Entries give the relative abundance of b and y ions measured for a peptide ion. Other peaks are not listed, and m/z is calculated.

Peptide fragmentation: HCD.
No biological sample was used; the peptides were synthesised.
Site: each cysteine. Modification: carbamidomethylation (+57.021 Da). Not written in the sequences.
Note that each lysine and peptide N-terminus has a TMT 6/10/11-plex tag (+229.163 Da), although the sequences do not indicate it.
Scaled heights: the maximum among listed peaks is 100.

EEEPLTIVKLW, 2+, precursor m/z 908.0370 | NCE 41
(359.213, 44)[b1] (488.255, 73)[b2] (617.298, 100)[b3] (675.439, 36)[y3] (714.351, 28)[b4] (749.450, 28)[b9 2+]
(774.508, 29)[y4] (827.435, 39)[b5] (928.482, 60)[b6] (1041.567, 30)[b7] (1140.635, 19)[b8] (1198.776, 20)[y8]

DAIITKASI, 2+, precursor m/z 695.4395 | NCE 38
(219.134, 1)[y2] (345.197, 91)[b1] (416.234, 83)[b2] (529.318, 100)[b3] (550.858, 65)[b6 2+] (586.376, 59)[b7 2+]
(629.892, 49)[b8 2+] (642.402, 60)[b4] (647.429, 26)[y4] (743.450, 25)[b5] (748.477, 53)[y5] (861.561, 42)[y6]
(974.645, 15)[y7] (1045.682, 23)[y8]

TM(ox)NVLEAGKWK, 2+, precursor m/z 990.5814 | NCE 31
(331.218, 49)[b1] (376.276, 71)[y1] (478.253, 14)[b2] (524.339, 27)[y5 2+] (562.355, 38)[y2] (592.296, 18)[b3]
(691.365, 39)[b4] (709.908, 18)[b9 2+] (751.958, 16)[y9 2+] (802.947, 17)[b10 2+] (804.449, 23)[b5] (825.476, 17)[y10 2+]
(919.613, 19)[y3] (933.491, 48)[b6] (976.634, 83)[y4] (1004.528, 18)[b7] (1047.672, 100)[y5] (1176.714, 79)[y6]
(1289.798, 93)[y7] (1388.867, 15)[y8] (1418.808, 26)[b9] (1502.910, 16)[y9] (1604.887, 13)[b10]